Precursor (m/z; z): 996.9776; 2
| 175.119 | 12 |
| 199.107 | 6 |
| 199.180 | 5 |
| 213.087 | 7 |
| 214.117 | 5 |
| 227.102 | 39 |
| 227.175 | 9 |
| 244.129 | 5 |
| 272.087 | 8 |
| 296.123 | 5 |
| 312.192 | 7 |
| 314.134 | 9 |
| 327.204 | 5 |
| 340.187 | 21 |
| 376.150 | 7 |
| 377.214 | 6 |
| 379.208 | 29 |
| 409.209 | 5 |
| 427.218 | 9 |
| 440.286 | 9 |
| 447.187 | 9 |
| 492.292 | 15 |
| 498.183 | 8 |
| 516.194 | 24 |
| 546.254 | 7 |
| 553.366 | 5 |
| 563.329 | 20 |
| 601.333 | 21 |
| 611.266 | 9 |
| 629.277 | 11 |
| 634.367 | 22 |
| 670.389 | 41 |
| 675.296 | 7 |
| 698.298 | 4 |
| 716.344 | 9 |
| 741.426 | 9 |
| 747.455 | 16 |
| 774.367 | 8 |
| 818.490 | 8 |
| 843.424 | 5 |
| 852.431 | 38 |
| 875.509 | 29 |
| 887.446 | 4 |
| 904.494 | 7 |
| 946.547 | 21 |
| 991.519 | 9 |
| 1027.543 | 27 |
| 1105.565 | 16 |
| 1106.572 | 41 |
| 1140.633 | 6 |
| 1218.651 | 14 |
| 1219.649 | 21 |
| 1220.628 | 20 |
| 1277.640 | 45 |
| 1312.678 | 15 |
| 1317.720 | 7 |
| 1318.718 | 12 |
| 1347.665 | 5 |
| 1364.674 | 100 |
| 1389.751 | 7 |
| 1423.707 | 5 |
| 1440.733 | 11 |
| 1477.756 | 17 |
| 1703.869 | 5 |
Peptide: DSSPEISGNC[Carbamidomethyl]AGALAALGFR, very strong, 99%
Modified residues: carbamidomethylation on C10; Intensity explained: 63%; Bond coverage: 15 of 19; Order not shown by the fragments: D1-S3, P4-E5, G18-F19
Marked peaks:
| 175.119 | 12 | y1
| 199.107 | 6 | PE-CO internal
| 199.180 | 5 | n/a
| 213.087 | 7 | n/a
| 214.117 | 5 | n/a
| 227.102 | 39 | PE internal
| 227.175 | 9 | n/a
| 244.129 | 5 | n/a
| 272.087 | 8 | b3-H2O
| 296.123 | 5 | SPE-H2O internal
| 312.192 | 7 | n/a
| 314.134 | 9 | SPE internal
| 327.204 | 5 | ALAA internal
| 340.187 | 21 | PEI internal
| 376.150 | 7 | n/a
| 377.214 | 6 | n/a
| 379.208 | 29 | y3
| 409.209 | 5 | n/a
| 427.218 | 9 | SPEI internal
| 440.286 | 9 | n/a
| 447.187 | 9 | n/a
| 492.292 | 15 | y4
| 498.183 | 8 | b5-H2O
| 516.194 | 24 | b5
| 546.254 | 7 | n/a
| 553.366 | 5 | n/a
| 563.329 | 20 | y5
| 601.333 | 21 | n/a
| 611.266 | 9 | b6-H2O
| 629.277 | 11 | b6
| 634.367 | 22 | y6
| 670.389 | 41 | n/a
| 675.296 | 7 | n/a
| 698.298 | 4 | b7-H2O
| 716.344 | 9 | n/a
| 741.426 | 9 | n/a
| 747.455 | 16 | y7
| 774.367 | 8 | n/a
| 818.490 | 8 | y8
| 843.424 | 5 | y17-H2O^2+
| 852.431 | 38 | y17^2+
| 875.509 | 29 | y9
| 887.446 | 4 | n/a
| 904.494 | 7 | n/a
| 946.547 | 21 | y10
| 991.519 | 9 | n/a
| 1027.543 | 27 | n/a
| 1105.565 | 16 | n/a
| 1106.572 | 41 | y11
| 1140.633 | 6 | n/a
| 1218.651 | 14 | n/a
| 1219.649 | 21 | n/a
| 1220.628 | 20 | y12
| 1277.640 | 45 | y13
| 1312.678 | 15 | n/a
| 1317.720 | 7 | n/a
| 1318.718 | 12 | n/a
| 1347.665 | 5 | n/a
| 1364.674 | 100 | y14
| 1389.751 | 7 | n/a
| 1423.707 | 5 | n/a
| 1440.733 | 11 | n/a
| 1477.756 | 17 | y15
| 1703.869 | 5 | n/a
Probable second peptide in the scan: DLPDYAVLNSYAPPVTTR [z=2] - y3 377.21, y6 670.39, b6 675.30, y7 741.43, b7 774.37, b8 887.45, y8 904.49, y9 991.52, y10 1105.57, y11 1218.65, y12 1317.72

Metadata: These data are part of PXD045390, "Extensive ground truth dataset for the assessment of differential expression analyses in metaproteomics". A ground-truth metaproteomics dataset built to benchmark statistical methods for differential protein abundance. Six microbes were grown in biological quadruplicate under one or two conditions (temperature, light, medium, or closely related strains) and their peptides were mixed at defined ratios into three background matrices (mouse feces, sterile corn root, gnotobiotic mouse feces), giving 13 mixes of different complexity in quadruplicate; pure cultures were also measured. The peptides result from digestion with trypsin. Instrument: Orbitrap Exploris 480, HCD.